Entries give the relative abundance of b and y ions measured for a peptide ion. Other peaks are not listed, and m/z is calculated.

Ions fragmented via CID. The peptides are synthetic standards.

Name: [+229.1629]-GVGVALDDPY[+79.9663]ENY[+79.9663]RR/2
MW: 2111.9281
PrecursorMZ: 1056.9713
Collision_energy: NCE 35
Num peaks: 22
386.2601 3 b2
443.2816 3 b3
542.3500 6 b4
613.3871 6 b5
688.2927 3 y4
726.4711 6 b6
786.3000 1 y11²⁺
817.3353 2 y5
835.8342 2 y12²⁺
841.4981 52 b7
864.3450 2 y13²⁺
913.8792 4 y14²⁺
956.5250 100 b8
969.9155 4 b14²⁺
1060.3649 13 y6
1157.4177 57 y7
1272.4446 23 y8
1387.4716 3 y9
1425.6500 2 b11
1500.5557 2 y10
1539.6930 1 b12
1571.5928 2 y11

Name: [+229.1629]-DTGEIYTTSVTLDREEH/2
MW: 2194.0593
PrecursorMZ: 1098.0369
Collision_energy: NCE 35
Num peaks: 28
345.1971 12 b1
446.2448 8 b2
503.2663 8 b3
570.2631 38 y4
632.3089 54 b4
685.2900 4 y5
745.3929 42 b5
798.3741 4 y6
891.4596 21 b14²⁺
899.4218 21 y7
908.4563 33 b6
925.9420 8 y16²⁺
955.9809 33 b15²⁺
998.4902 17 y8
1009.5040 12 b7
1020.5022 100 b16²⁺
1085.5222 8 y9
1110.5516 4 b8
1186.5698 17 y10
1197.5836 8 b9
1287.6176 25 y11
1296.6521 8 b10
1397.6997 8 b11
1450.6809 29 y12
1563.7649 17 y13
1625.8108 42 b13
1749.8290 8 y15
1850.8767 17 y16

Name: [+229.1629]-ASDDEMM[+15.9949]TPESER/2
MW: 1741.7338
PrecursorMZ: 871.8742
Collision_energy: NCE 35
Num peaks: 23
301.2073 7 b1
388.2393 7 b2
391.1936 25 y3
503.2663 68 b3
520.2361 1 y4
617.2889 29 y5
618.2932 100 b4
620.7446 5 y10²⁺
718.3366 9 y6
721.7741 2 y12²⁺
747.3358 26 b5
878.3763 12 b6
996.4125 10 y8
1025.4117 9 b7
1125.4551 36 y9
1126.4594 39 b8
1223.5122 4 b9
1240.4821 28 y10
1352.5548 9 b10
1355.5090 3 y11
1439.5868 1 b11
1442.5410 6 y12
1568.6294 8 b12

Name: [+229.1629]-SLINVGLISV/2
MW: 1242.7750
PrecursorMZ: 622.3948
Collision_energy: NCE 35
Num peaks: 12
205.1183 10 y2
318.2024 15 y3
488.3079 10 y5
543.3704 10 b3
587.3763 5 y6
657.4133 10 b4
701.4192 5 y7
756.4817 20 b5
813.5032 20 b6
926.5872 100 b7
927.5873 35 y9
1039.6713 30 b8

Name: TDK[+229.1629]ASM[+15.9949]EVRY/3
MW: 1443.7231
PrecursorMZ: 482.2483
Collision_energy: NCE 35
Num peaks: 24
182.0812 9 y1
217.0819 25 b2
283.6503 1 y4²⁺
287.6735 67 b3²⁺
323.1921 28 b4²⁺
338.1823 32 y2
357.1680 60 y5²⁺
366.7081 40 b5²⁺
400.6840 47 y6²⁺
436.2025 32 y7²⁺
437.2507 48 y3
440.2258 19 b6²⁺
504.7471 11 b7²⁺
554.2813 12 b8²⁺
566.2933 70 y4
574.3398 52 b3
614.8315 100 y8²⁺
632.3318 29 b9²⁺
645.3769 43 b4
672.3450 14 y9²⁺
713.3287 96 y5
732.4089 10 b5
800.3607 52 y6
871.3978 10 y7

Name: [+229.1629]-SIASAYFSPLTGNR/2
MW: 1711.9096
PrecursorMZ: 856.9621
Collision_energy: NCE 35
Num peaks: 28
289.1619 16 y2
317.2022 48 b1
346.1833 5 y3
372.7036 2 y7²⁺
430.2863 67 b2
447.2310 7 y4
501.3234 62 b3
560.3151 13 y5
588.3555 63 b4
606.8040 2 y11²⁺
642.3226 6 y12²⁺
657.3679 59 y6
659.3926 76 b5
744.3999 64 y7
822.4559 95 b6
891.4683 66 y8
969.5243 68 b7
1054.5316 89 y9
1056.5563 85 b8
1125.5687 49 y10
1153.6091 1 b9
1212.6007 97 y11
1266.6931 17 b10
1283.6378 100 y12
1367.7408 7 b11
1396.7219 34 y13
1424.7623 2 b12
1538.8052 14 b13

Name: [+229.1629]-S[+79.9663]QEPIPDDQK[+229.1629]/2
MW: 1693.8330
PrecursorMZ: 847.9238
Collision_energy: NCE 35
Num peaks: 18
376.2757 11 y1
397.1686 9 b1
504.3343 90 y2
521.2925 1 y7²⁺
525.2272 3 b2
619.3613 53 y3
654.2697 69 b3
734.3882 4 y4
751.3225 3 b4
831.4410 100 y5
864.4066 53 b5
944.5250 3 y6
1041.5778 100 y7
1076.4863 32 b7
1170.6204 5 y8
1191.5132 52 b8
1298.6790 7 y9
1319.5718 3 b9

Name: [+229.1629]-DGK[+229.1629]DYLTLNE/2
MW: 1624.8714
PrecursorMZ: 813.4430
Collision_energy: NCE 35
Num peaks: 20
262.1034 2 y2
345.1971 88 b1
375.1874 1 y3
402.2186 2 b2
476.2351 2 y4
519.2870 11 b5²⁺
575.8290 24 b6²⁺
589.3192 2 y5
612.8373 5 y8²⁺
626.3529 32 b7²⁺
682.8950 56 b8²⁺
739.9164 100 b9²⁺
752.3825 10 y6
759.4765 5 b3
874.5035 33 b4
1037.5668 4 b5
1150.6509 7 b6
1224.6674 1 y8
1251.6985 2 b7
1281.6888 78 y9

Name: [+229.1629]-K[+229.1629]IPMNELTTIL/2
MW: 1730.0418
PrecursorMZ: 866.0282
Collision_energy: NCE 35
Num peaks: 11
521.8278 5 b5²⁺
586.3491 24 b6²⁺
587.4281 11 b1
642.8911 49 b7²⁺
693.4150 70 b8²⁺
700.5121 22 b2
743.9388 100 b9²⁺
800.4808 70 b10²⁺
1031.5442 5 y9
1284.7750 8 b7
1385.8226 3 b8